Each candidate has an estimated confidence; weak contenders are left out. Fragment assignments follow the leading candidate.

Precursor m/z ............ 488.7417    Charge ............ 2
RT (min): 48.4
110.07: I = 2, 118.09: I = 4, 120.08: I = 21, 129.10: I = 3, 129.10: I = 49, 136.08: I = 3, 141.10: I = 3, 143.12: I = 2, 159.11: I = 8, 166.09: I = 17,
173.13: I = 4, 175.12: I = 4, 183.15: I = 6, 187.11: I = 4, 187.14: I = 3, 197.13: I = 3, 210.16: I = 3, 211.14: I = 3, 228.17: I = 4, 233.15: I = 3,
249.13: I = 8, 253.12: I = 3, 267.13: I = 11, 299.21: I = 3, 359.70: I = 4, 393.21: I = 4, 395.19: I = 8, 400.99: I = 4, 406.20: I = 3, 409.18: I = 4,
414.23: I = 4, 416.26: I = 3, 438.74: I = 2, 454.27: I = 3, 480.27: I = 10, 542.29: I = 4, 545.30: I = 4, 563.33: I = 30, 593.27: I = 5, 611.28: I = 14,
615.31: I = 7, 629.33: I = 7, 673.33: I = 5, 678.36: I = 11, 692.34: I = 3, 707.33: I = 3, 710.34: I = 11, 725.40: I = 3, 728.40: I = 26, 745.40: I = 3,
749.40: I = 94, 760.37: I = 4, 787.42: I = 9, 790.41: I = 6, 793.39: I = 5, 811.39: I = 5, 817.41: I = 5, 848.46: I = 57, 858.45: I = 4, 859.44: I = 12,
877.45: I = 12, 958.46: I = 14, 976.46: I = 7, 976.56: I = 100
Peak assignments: y1 +F at 166.09, y2 +T at 267.13, b6 at 611.28, b7 +V at 710.34, b8 +T at 811.39, b8++ at 406.20, y2-H2O at 249.13, b6-H2O at 593.27, b7-H2O at 692.34, b8-H2O at 793.39, imm H at 110.07, imm F at 120.08
Assignment: AAHTTEVTF (90%)
Elemental formula: C43H65N11O15
Error: +2.7 ppm
Bond coverage: 3 of 8
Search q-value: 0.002
Neutral mass: 975.469 Da
Order not fixed by the main ion series: A1-E6

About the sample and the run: The sample under study is from Homo sapiens. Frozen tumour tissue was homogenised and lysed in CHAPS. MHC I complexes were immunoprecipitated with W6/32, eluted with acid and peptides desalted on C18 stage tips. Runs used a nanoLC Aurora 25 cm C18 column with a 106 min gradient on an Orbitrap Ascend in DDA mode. Sample conditions: material: primary tumor tissue (colon); clinical group: colorectal adenocarcinoma; extract: HLA class I peptides (W6/32 immunoprecipitation). These are peptides measured without any protease digest. MS instrument: Orbitrap Ascend.